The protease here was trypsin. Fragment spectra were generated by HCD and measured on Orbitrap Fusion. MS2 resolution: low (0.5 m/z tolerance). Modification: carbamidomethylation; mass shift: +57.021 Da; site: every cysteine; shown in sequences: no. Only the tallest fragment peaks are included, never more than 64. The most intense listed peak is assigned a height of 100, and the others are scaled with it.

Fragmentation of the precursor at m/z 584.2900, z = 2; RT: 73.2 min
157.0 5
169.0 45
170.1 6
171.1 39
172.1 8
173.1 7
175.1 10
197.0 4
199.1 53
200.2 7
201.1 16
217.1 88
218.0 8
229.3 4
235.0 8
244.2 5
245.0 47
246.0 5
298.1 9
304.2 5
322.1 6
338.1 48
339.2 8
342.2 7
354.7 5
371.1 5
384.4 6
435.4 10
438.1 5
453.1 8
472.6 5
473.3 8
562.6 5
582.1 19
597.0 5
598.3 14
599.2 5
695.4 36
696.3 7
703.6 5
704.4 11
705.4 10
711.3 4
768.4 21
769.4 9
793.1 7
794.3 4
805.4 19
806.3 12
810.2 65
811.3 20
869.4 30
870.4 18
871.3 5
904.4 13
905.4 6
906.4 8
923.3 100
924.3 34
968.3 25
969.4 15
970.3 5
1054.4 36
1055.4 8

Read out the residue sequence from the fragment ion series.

Since the precursor at m/z 584.2900 has charge 2+, its neutral mass is 1166.565 Da.

y series | from C-terminus | start H2O + H+ (19.018):
y1 175.1: +156.1 = R
y2 338.1: +163.0 = Y
y3 453.1: +115.0 = D
y4 582.1: +129.0 = E
y5 695.4: +113.3 = L/I
y6 810.2: +114.8 = D
y7 923.3: +113.1 = L/I
y8 1054.4: +131.1 = M
Last y ion to whole peptide (MH+): 113.2 = L/I

Stepping through the b ions from the N-terminus, beginning from a proton (1.007):
b2 245.0: +244.0 = a mass that would fit D + E, or F + P, or L/I + M, or M(+15.99) + P
b4 473.3: +228.3 = a mass that would fit D + L/I, or E + V, or M + P, or N + N

Match: IMIDIEDYR, calculated mass 1166.564 Da. Caveat: nothing in these steps tells L from I.

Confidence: high
What each peak is: y1-H2O (157.0); y1 (175.1); a2 (217.1); b2 (245.0); y2 (338.1); y3 (453.1); b4 (473.3); y4 (582.1); y5 (695.4); y5 M+1 (696.3); y6 (810.2); y6 M+1 (811.3); y7-NH3 (906.4); y7 (923.3); y7 M+1 (924.3); y8 (1054.4); y8 M+1 (1055.4)